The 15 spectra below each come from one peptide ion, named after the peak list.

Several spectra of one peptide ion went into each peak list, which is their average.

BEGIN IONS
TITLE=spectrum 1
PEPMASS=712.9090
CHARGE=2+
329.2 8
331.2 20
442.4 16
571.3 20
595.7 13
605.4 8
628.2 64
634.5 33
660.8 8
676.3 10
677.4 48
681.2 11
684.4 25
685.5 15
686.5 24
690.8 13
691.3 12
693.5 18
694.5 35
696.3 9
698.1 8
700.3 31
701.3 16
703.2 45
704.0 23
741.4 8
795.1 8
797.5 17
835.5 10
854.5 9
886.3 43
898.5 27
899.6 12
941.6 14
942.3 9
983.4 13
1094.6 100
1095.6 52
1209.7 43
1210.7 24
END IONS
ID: SKDPVTLIEIGPR [0.99]
Matched intensity: 50%
Organism: Schizosaccharomyces pombe
Residues whose order the peaks leave open: S1-K2, P4-V5, G11-R13
Explained peaks:
329.2  y3
331.2  b3
442.4  y4
571.3  y5
605.4  y11++
628.2  b6
684.4  y6
741.4  b7
797.5  y7
854.5  b8
898.5  y8
899.6  y8 M+1
983.4  b9
1094.6  y10
1095.6  y10 M+1
1209.7  y11
1210.7  y11 M+1

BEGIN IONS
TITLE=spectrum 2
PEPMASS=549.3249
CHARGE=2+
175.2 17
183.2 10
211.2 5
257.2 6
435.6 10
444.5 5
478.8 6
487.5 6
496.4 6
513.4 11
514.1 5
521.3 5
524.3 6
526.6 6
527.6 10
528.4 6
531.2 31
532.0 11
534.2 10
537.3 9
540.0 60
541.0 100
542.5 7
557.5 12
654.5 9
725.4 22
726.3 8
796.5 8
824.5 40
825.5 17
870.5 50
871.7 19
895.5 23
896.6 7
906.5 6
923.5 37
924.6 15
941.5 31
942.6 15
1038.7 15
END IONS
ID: RAPSEIAVVR [0.99]
Matched intensity: 57%
Organism: Schizosaccharomyces pombe
Residues whose order the peaks leave open: P3-E5
Explained peaks:
175.2  y1
211.2  b2-NH3
257.2  y2-NH3
524.3  b5-NH3
540.0  prec-H2O++
557.5  y5
654.5  b6
725.4  b7
726.3  b7 M+1
796.5  a8
824.5  b8
825.5  b8 M+1
870.5  y8
895.5  a9
906.5  b9-NH3
923.5  b9
924.6  b9 M+1
941.5  y9
942.6  y9 M+1

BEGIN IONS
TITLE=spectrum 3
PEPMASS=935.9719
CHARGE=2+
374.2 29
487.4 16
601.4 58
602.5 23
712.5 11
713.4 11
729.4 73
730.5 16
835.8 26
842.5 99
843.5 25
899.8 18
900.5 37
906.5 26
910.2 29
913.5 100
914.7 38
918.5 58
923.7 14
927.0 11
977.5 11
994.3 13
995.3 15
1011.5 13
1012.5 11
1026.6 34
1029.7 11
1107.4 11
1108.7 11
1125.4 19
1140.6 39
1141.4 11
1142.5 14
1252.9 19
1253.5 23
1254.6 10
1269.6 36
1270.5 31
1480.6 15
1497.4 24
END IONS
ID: SNGGTNAENLALQNIQAR [0.99]
Matched intensity: 65%
Organism: Schizosaccharomyces pombe
Residues whose order the peaks leave open: S1-N2, G3-A7, Q16-R18
Explained peaks:
374.2  y3
487.4  y4
601.4  y5
602.5  y5 M+1
712.5  y6-NH3
729.4  y6
730.5  y6 M+1
835.8  y16++
842.5  y7
843.5  y7 M+1
913.5  y8
927.0  prec-H2O++
1011.5  b11-H2O
1026.6  y9
1029.7  b11
1125.4  b12-NH3
1140.6  y10
1141.4  y10 M+1
1142.5  b12
1253.5  b13-NH3
1254.6  b13-NH3 M+1
1269.6  y11
1480.6  b15-NH3

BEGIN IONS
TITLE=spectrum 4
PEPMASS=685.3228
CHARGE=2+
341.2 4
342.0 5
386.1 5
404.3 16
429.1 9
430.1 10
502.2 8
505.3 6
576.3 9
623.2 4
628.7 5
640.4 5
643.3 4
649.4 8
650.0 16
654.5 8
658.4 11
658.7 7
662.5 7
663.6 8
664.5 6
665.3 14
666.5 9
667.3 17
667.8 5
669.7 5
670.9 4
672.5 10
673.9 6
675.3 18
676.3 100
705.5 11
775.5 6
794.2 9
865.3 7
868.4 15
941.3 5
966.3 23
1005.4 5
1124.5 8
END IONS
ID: Q[Gln->pyro-Glu]NLYYEATGTAR [0.99]
Matched intensity: 52%
Organism: Schizosaccharomyces pombe
Residues whose order the peaks leave open: Q1-Y4, G9-T10, A11-R12
Explained peaks:
404.3  y4
502.2  b4
505.3  y5
576.3  y6
665.3  b5
676.3  prec-H2O++
705.5  y7
794.2  b6
865.3  b7
868.4  y8
966.3  b8
1005.4  b9-H2O
1124.5  b10

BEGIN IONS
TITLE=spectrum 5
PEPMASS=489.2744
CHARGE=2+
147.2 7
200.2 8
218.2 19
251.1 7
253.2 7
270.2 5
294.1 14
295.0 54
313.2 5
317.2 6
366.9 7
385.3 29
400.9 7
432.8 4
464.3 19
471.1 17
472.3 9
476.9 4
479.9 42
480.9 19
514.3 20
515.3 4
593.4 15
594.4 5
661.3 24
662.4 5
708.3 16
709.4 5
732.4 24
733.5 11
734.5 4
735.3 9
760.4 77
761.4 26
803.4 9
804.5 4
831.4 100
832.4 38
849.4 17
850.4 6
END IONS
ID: IRDEFVAK [0.99]
Matched intensity: 73%
Organism: Schizosaccharomyces pombe
Residues whose order the peaks leave open: none
Explained peaks:
147.2  y1
200.2  y2-H2O
218.2  y2
253.2  b2-NH3
270.2  b2
317.2  y3
385.3  b3
432.8  y7++
464.3  y4
479.9  prec-H2O++
514.3  b4
515.3  b4 M+1
593.4  y5
594.4  y5 M+1
661.3  b5
662.4  b5 M+1
708.3  y6
709.4  y6 M+1
732.4  a6
760.4  b6
761.4  b6 M+1
803.4  a7
831.4  b7
832.4  b7 M+1

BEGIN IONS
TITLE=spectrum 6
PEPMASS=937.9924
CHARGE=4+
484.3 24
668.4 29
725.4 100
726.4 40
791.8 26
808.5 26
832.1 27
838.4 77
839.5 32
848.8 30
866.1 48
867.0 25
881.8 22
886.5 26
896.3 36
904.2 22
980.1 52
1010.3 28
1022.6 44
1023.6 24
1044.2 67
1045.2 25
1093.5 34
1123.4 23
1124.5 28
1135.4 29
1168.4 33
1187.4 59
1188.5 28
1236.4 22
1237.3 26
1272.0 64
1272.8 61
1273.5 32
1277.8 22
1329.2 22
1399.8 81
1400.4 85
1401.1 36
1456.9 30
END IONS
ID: ILDHYRPDIAC[Carbamidomethyl]FNDDIQGTGAVALAAIIGALHVTK [0.99]
Matched intensity: 66%
Organism: Schizosaccharomyces pombe
Residues whose order the peaks leave open: I1-F12, D15-I16, G18-A21, A30-L31, H32-K35
Explained peaks:
484.3  y4
668.4  y6
725.4  y7
726.4  y7 M+1
791.8  b21+++
808.5  b13++
832.1  y18++
838.4  y8
839.5  y8 M+1
866.1  b14++
896.3  y19++
980.1  b16++
1010.3  y21++ or b8
1022.6  y10
1023.6  y10 M+1
1044.2  b17++
1093.5  y11
1123.4  b9 or b19++
1124.5  y23++
1187.4  b21++
1236.4  b22++
1272.0  b23++
1277.8  y13
1399.8  b26++

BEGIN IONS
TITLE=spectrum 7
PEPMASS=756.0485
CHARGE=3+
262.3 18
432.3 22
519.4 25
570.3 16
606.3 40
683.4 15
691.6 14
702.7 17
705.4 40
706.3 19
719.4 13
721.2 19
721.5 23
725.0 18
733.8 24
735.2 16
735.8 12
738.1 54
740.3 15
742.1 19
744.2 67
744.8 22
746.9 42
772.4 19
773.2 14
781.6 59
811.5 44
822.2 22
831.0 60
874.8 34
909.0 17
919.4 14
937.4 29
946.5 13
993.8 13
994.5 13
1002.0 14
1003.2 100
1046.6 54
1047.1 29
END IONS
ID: QYGSSPVTVDSAAANIVSSGISR [0.90]
Matched intensity: 52%
Organism: Schizosaccharomyces pombe
Residues whose order the peaks leave open: Q1-V7, T8-V9, D10-N15
Explained peaks:
262.3  y2
432.3  y4
519.4  y5
606.3  y6
705.4  y7
706.3  y7 M+1
719.4  b7
725.0  b15++
772.4  b16-H2O++
781.6  b16++
822.2  b17-H2O++
831.0  b17++
874.8  b18++
909.0  b19-H2O++
919.4  b9
946.5  b20++
1003.2  b21++
1046.6  b22++

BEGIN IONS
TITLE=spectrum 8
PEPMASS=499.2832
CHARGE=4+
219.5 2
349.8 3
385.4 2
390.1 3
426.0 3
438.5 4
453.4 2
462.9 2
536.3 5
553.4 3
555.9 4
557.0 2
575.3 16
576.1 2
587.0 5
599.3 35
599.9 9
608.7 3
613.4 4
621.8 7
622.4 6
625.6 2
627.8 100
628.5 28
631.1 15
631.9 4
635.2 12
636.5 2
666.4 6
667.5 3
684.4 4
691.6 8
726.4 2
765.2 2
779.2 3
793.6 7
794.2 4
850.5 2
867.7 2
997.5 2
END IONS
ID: ISAHGFLASIFAILDKYK [0.99]
Matched intensity: 66%
Organism: Schizosaccharomyces pombe
Residues whose order the peaks leave open: S2-A3, I10-F11, K16-K18
Explained peaks:
426.0  y7++
536.3  y4-NH3
553.4  y4
555.9  y9++
575.3  y15+++
599.3  y10++
608.7  b12++
613.4  b6
627.8  y17+++
635.2  y11++
666.4  y5
667.5  y5 M+1
691.6  y12++
726.4  b7
765.2  y13++
779.2  b15++
793.6  y14++
850.5  y7

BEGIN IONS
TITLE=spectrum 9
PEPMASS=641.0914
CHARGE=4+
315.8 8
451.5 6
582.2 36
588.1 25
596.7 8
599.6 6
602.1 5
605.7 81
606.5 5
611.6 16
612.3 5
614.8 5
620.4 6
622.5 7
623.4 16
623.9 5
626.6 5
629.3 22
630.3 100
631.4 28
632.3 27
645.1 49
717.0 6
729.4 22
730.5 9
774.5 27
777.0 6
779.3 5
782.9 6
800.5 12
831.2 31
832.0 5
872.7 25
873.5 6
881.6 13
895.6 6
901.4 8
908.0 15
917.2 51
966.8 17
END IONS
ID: KGPFYEHSPILYDITAVPIWSK [0.90]
Matched intensity: 62%
Organism: Schizosaccharomyces pombe
Residues whose order the peaks leave open: K1-Y12, P18-K22
Explained peaks:
315.8  y5++
451.5  y8++
588.1  b15+++
612.3  y5-H2O
630.3  y5
631.4  y5 M+1
645.1  b17+++
717.0  b12++
729.4  y6
730.5  y6 M+1
774.5  b13++
800.5  y7
831.2  b14++
872.7  b15-H2O++
881.6  b15++
901.4  y8
908.0  b16-H2O++
917.2  b16++
966.8  b17++

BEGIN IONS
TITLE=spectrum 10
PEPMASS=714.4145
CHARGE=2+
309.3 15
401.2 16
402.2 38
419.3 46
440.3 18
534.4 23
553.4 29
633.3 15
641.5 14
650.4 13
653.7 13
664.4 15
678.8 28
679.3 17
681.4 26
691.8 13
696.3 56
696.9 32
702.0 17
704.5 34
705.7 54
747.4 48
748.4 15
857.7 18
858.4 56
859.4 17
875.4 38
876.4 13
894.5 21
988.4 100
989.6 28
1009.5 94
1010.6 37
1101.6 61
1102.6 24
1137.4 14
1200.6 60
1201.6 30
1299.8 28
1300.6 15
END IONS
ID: KVVILQNVDQGSK [0.99]
Matched intensity: 72%
Organism: Schizosaccharomyces pombe
Residues whose order the peaks leave open: G11-K13
Explained peaks:
309.3  b3-H2O
401.2  y4-H2O
419.3  y4
440.3  b4
534.4  y5
553.4  b5
633.3  y6
641.5  b12++ or y12-H2O++
650.4  y12++
664.4  b6-NH3
681.4  b6
705.7  prec-H2O++
747.4  y7
748.4  y7 M+1
875.4  y8
876.4  y8 M+1
894.5  b8
988.4  y9
989.6  y9 M+1
1009.5  b9
1010.6  b9 M+1
1101.6  y10
1102.6  y10 M+1
1137.4  b10
1200.6  y11
1201.6  y11 M+1
1299.8  y12

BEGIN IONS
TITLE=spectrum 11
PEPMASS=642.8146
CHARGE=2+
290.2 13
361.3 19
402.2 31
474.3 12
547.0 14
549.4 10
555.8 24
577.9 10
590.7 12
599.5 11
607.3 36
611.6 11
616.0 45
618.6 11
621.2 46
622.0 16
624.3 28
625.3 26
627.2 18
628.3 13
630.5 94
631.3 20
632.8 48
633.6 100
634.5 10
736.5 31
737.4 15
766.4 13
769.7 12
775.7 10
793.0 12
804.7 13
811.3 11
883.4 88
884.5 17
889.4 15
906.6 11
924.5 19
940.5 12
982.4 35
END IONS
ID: SSQVFDFLADR [0.99]
Matched intensity: 49%
Organism: Schizosaccharomyces pombe
Residues whose order the peaks leave open: D10-R11
Explained peaks:
290.2  y2
361.3  y3
402.2  b4
474.3  y4
549.4  b5
555.8  y9++
599.5  y10++
621.2  y5
633.6  prec-H2O++
736.5  y6
737.4  y6 M+1
811.3  b7
883.4  y7
884.5  y7 M+1
924.5  b8
982.4  y8

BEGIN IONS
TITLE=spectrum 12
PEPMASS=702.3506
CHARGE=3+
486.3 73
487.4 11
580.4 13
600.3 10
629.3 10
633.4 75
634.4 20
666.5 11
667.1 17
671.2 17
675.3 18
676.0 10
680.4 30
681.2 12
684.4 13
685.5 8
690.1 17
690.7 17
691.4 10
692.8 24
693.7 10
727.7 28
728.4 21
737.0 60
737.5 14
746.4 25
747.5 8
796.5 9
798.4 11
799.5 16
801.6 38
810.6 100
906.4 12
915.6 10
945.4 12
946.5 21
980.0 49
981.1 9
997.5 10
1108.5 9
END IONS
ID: SNPHVVSYIDSC[Carbamidomethyl]IFPLEK [0.99]
Matched intensity: 54%
Organism: Schizosaccharomyces pombe
Residues whose order the peaks leave open: S1-S7, Y8-I9, D10-S11, P15-L16
Explained peaks:
486.3  y4
487.4  y4 M+1
600.3  b11++
633.4  y5
680.4  b12++
692.8  y11++
746.4  y6
747.5  y6 M+1
801.6  b14-H2O++
810.6  b14++
906.4  y7
915.6  b16++
980.0  b17++
997.5  b9
1108.5  y9

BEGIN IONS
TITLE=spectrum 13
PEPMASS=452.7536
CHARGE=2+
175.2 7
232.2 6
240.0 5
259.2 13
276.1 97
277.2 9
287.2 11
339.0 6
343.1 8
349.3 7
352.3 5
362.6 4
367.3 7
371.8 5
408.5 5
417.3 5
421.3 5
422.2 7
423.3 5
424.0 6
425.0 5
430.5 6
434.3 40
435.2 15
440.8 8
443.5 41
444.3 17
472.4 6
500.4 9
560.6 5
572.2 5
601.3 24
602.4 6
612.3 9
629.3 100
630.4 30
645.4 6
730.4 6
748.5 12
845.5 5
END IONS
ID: RFPVETR [0.98]
Matched intensity: 63%
Organism: Schizosaccharomyces pombe
Residues whose order the peaks leave open: P3-V4
Explained peaks:
175.2  y1
259.2  y2-NH3
276.1  y2
287.2  b2-NH3
443.5  prec-H2O++
472.4  a4
500.4  b4
601.3  y5
602.4  y5 M+1
612.3  b5-NH3
629.3  b5
630.4  b5 M+1
748.5  y6

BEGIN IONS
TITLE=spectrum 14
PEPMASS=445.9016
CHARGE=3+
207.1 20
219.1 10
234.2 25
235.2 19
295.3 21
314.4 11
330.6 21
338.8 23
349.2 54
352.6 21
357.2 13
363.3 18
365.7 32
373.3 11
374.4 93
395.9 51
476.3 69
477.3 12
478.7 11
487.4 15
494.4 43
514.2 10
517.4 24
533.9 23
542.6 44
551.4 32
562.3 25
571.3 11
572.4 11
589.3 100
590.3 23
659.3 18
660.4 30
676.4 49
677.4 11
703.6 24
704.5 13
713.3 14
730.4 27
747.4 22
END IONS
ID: SFQLLANNVDSK [0.99]
Matched intensity: 64%
Residues whose order the peaks leave open: S1-F2, N8-V9, S11-K12
Explained peaks:
207.1  a2
234.2  y2
338.8  y6++
349.2  y3
363.3  b3
374.4  y7++
476.3  b4
477.3  b4 M+1
487.4  y9++
494.4  b9++
551.4  y10++
562.3  y5
589.3  b5
590.3  b5 M+1
659.3  y6-NH3
660.4  b6
676.4  y6
677.4  y6 M+1
730.4  y7-NH3
747.4  y7

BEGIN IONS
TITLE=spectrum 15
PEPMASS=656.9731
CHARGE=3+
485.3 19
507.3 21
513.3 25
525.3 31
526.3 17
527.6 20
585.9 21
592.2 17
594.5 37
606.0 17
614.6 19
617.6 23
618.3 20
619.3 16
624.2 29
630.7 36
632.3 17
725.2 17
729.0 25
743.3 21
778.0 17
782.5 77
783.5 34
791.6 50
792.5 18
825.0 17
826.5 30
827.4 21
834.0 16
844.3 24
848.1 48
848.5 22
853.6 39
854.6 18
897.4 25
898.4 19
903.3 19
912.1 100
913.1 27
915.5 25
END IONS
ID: Q[Gln->pyro-Glu]TYHETTASNAEQHLQK [0.99]
Matched intensity: 54%
Organism: Schizosaccharomyces pombe
Residues whose order the peaks leave open: Q1-H4, E5-T6, S9-N10, E12-Q13
Explained peaks:
513.3  b4
525.3  y4
594.5  b11++
729.0  y13++
743.3  b6
782.5  y6
783.5  y6 M+1
791.6  b14++
826.5  b7-H2O
844.3  b7
848.1  b15++
853.6  y7
854.6  y7 M+1
912.1  b16++
915.5  b8

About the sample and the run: The sample originates from Schizosaccharomyces pombe. Fragmentation | CID. Fragment masses are of low resolution, good to about 0.5 m/z.